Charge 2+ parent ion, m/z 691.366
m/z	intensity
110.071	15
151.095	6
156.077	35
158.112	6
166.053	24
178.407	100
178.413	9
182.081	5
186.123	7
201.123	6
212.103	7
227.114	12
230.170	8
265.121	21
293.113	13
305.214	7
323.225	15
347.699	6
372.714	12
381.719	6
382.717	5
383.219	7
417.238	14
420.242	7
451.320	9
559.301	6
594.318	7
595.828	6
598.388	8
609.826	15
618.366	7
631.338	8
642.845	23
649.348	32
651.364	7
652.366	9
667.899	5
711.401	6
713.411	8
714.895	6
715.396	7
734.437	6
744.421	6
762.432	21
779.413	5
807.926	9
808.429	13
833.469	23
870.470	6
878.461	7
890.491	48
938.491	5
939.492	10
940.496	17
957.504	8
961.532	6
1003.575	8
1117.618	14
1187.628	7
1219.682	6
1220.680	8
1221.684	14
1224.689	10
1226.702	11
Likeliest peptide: [TMTpro]-DAGTIAGLNVM[Oxidation] (confident)
Formula: C52[13C]7H101N13[15N]2O20S
Bond coverage: 8 of 10
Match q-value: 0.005
From protein: Endoplasmic reticulum chaperone BiP (HSPA5, P11021)
Protein's organism: Homo sapiens
Neutral mass: 1380.717 Da
Peptide ends: one end was not made by the enzyme
Stretches of unproven order: A2-T4
Annotation:
110.071	15	unknown
151.095	6	unknown
156.077	35	unknown
158.112	6	unknown
166.053	24	y1
178.407	100	unknown
178.413	9	unknown
182.081	5	unknown
186.123	7	unknown
201.123	6	y2-64
212.103	7	unknown
227.114	12	unknown
230.170	8	unknown
265.121	21	y2
293.113	13	unknown
305.214	7	tag ion
323.225	15	unknown
347.699	6	unknown
372.714	12	unknown
381.719	6	unknown
382.717	5	unknown
383.219	7	unknown
417.238	14	unknown
420.242	7	b1
451.320	9	unknown
559.301	6	unknown
594.318	7	unknown
595.828	6	unknown
598.388	8	unknown
609.826	15	unknown
618.366	7	unknown
631.338	8	b4-18
642.845	23	unknown
649.348	32	b4
651.364	7	unknown
652.366	9	unknown
667.899	5	unknown
711.401	6	unknown
713.411	8	unknown
714.895	6	unknown
715.396	7	unknown
734.437	6	a5
744.421	6	b5-18
762.432	21	b5
779.413	5	unknown
807.926	9	unknown
808.429	13	unknown
833.469	23	b6
870.470	6	unknown
878.461	7	unknown
890.491	48	b7
938.491	5	unknown
939.492	10	unknown
940.496	17	unknown
957.504	8	unknown
961.532	6	unknown
1003.575	8	b8
1117.618	14	b9
1187.628	7	unknown
1219.682	6	unknown
1220.680	8	unknown
1221.684	14	unknown
1224.689	10	unknown
1226.702	11	unknown

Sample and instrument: This one is from Homo sapiens. Experimental condition: strain: HCT116; material: cell lysate; extract: soluble fraction after 48-58 °C heat gradient; multiplexed treatments: water control, O-acetyl-ADP-ribose, ADP-ribose, nicotinamide, NAD, AMP (1 mM each). The peptides result from digestion with trypsin. For these measurements the instrument was Orbitrap Fusion Lumos and fragmentation was done by HCD.